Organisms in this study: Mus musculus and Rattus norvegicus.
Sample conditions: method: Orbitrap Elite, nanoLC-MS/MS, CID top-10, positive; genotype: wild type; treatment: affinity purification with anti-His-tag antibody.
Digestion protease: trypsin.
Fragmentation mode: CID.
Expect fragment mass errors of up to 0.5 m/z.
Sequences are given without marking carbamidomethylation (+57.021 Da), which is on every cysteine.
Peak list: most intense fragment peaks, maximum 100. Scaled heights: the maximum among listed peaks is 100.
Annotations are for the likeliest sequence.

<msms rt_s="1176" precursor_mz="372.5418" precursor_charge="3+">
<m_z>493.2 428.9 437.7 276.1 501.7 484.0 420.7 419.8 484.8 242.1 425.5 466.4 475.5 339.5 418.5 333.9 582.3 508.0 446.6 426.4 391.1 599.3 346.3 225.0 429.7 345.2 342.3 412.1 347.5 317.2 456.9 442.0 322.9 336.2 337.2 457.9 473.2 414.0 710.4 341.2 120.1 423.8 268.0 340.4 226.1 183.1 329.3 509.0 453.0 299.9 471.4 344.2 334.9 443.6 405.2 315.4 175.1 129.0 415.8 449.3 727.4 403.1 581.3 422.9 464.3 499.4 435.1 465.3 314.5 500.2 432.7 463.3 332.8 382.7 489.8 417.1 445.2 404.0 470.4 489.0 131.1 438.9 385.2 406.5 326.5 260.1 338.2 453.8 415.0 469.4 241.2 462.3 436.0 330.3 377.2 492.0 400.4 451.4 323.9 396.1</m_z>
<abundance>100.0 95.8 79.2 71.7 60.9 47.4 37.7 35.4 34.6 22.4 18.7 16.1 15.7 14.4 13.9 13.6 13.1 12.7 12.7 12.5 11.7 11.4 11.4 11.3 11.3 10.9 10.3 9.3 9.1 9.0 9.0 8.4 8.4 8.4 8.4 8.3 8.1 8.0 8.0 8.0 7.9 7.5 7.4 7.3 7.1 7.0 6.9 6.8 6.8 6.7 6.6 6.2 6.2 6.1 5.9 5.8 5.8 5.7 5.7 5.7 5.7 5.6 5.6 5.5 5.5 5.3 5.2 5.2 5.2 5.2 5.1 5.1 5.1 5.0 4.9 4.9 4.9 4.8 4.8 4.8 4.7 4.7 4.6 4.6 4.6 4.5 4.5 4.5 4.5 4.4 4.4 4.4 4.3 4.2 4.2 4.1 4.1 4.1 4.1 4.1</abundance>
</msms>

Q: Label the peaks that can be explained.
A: 175.1 [y1], 276.1 [y2], 391.1 [y3], 317.2 [y5^2+], 437.7 [y7^2+], 501.7 [y8^2+], 420.7 [b7^2+], 225.0 [b2-NH3], 342.3 [a3], 242.1 [b2 or b4^2+]

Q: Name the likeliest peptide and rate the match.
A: {"LQQLNKDTR": "99%"}

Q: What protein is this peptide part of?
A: SH3 and multiple ankyrin repeat domains protein 3 (Shank3, Q4ACU6, Mus musculus), residues 1501 to 1509; number of other genes with the same peptide: 2.

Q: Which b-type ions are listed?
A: b7.

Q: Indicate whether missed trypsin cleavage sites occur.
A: Yes: after K6 (1 in all).